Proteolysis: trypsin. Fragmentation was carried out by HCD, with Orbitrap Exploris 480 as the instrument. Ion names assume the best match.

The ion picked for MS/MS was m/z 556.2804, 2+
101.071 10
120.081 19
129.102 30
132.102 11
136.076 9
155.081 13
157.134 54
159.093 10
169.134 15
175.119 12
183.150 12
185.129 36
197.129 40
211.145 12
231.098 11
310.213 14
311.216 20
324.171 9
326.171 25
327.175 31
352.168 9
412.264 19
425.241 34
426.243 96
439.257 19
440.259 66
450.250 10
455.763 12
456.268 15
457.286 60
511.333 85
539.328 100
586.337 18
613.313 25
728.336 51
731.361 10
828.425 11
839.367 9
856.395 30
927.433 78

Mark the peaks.
175.119 y1, 450.250 y3, 613.313 y4, 728.336 y5, 856.395 y6, 927.433 y7, 185.129 b2, 839.367 y6-NH3, 157.134 a2, 101.071 Q immonium, 120.081 F immonium, 136.076 Y immonium

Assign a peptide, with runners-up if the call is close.
* ALAQDYFQR, probability 99%

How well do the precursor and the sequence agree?
That is an error of +0.4 ppm, since the calculated m/z is 556.2802.

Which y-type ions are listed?
y1, y3, y4, y5, y6 and y7.